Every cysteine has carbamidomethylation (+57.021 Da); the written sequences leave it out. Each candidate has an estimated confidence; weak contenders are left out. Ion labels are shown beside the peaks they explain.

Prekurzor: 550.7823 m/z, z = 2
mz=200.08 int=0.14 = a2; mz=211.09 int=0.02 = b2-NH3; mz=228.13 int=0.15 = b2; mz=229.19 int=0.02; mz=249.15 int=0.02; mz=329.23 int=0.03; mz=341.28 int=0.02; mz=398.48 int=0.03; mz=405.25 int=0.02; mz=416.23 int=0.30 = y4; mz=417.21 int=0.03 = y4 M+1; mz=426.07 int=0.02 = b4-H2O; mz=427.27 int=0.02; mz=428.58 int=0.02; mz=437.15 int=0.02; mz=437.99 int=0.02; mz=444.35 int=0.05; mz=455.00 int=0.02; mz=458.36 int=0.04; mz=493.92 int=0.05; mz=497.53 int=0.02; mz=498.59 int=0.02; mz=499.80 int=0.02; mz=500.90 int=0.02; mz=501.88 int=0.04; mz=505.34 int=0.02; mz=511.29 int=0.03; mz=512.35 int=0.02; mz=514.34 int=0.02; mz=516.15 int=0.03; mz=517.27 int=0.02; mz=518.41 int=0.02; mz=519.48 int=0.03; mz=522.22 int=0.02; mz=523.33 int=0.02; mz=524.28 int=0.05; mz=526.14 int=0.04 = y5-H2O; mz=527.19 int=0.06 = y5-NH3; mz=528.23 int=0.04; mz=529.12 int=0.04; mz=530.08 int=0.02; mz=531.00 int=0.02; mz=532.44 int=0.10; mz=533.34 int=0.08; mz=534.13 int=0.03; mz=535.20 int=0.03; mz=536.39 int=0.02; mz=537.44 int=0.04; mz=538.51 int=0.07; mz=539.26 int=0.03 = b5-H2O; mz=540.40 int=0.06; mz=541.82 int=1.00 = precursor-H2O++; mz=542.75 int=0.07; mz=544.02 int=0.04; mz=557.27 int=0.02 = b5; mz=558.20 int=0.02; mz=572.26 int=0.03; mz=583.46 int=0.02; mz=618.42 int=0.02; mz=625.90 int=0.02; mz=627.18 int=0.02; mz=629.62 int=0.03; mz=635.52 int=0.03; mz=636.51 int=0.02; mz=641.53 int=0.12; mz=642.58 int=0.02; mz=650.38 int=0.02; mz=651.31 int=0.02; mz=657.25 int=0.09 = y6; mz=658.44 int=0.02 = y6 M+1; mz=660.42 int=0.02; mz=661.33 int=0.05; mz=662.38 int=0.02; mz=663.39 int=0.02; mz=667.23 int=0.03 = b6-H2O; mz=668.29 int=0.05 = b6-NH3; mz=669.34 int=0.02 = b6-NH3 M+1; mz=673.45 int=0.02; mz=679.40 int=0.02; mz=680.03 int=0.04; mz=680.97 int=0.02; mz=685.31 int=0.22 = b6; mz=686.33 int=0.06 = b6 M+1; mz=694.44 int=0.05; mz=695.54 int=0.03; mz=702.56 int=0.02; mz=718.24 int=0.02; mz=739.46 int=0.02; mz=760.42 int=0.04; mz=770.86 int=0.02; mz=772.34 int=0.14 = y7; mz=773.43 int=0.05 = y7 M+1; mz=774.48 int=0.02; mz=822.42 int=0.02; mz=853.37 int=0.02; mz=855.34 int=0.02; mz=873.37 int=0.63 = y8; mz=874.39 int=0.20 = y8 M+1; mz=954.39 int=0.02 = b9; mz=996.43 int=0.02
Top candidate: NLTDLQPGDK [very high, 99%]
PTMs: none; Calculated mass: 1099.5510 Da; Bond coverage: 6 of 9; Neutral mass: 1099.550 Da; Residues whose order the peaks leave open: N1-L2, P7-D9

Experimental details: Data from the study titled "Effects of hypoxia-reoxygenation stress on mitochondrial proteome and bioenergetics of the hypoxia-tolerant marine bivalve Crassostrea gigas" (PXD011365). The sample under study is from Magallana gigas. Sample details: material: gill mitochondria; extract: phosphoprotein-enriched mitochondrial proteins. Peptides were generated by digestion with trypsin. Fragment tolerance: 0.5 m/z.